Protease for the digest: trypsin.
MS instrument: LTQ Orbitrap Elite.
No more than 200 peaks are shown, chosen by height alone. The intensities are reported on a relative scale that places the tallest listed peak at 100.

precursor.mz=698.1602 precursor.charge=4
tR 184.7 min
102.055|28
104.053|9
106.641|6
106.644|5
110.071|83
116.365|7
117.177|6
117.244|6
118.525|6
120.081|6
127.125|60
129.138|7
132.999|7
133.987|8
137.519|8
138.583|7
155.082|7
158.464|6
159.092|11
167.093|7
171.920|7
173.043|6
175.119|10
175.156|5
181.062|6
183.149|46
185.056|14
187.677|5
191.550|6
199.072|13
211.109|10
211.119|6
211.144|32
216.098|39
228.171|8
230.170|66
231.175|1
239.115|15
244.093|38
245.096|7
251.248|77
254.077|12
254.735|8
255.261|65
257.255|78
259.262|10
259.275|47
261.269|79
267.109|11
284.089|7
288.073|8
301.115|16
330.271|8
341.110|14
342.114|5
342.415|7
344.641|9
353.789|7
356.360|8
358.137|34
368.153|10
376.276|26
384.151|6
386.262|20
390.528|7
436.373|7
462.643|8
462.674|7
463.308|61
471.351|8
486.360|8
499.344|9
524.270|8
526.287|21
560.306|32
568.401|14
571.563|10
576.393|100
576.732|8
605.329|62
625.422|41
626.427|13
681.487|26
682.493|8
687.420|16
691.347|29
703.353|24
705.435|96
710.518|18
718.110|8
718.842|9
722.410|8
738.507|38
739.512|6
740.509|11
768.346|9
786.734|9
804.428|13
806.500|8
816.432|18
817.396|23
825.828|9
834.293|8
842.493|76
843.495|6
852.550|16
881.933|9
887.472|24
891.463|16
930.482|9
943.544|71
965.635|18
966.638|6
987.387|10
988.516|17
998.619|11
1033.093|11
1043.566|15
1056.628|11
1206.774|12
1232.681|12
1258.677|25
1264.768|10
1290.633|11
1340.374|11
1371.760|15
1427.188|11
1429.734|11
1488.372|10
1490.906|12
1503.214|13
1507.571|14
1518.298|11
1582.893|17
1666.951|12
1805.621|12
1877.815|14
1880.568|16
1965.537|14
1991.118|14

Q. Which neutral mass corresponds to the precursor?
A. 2788.612 Da. Working: subtract the proton mass 1.00728 from the m/z, then multiply by 4.

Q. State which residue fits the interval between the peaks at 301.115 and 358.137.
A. That is a gap of 57.022, so it matches glycine (G) (residue mass 57.021).

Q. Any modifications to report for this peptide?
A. Yes (a TMT 6/10/11-plex tag on K9 and a TMT 6/10/11-plex tag on K22).

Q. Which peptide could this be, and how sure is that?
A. NEGGLGPIK(+229.16)IPLLSDITHEISK(+229.16)
Probability correct: 99%

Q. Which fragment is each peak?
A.
m/z 102.055: immonium E
m/z 110.071: immonium H
m/z 127.125: reporter ion
m/z 129.138: reporter ion
m/z 216.098: a2
m/z 230.170: intact tag
m/z 231.175: intact tag M+1
m/z 244.093: b2
m/z 245.096: b2 M+1
m/z 284.089: b3-NH3
m/z 301.115: b3
m/z 341.110: b4-NH3
m/z 342.114: b4-NH3 M+1
m/z 358.137: b4
m/z 376.276: y1
m/z 463.308: y2
m/z 526.287: int(PLLSD)
m/z 568.401: int(PIK(+229.16))
m/z 576.393: y3
m/z 625.422: int(GPIK(+229.16))
m/z 626.427: int(GPIK(+229.16)) M+1
m/z 681.487: int(PIK(+229.16)I)
m/z 682.493: int(PIK(+229.16)I) M+1
m/z 687.420: y4-H2O
m/z 705.435: y4
m/z 842.493: y5
m/z 843.495: y5 M+1
m/z 943.544: y6
m/z 1056.628: y7
m/z 1258.677: y9
m/z 1264.768: y20-H2O++
m/z 1371.760: y10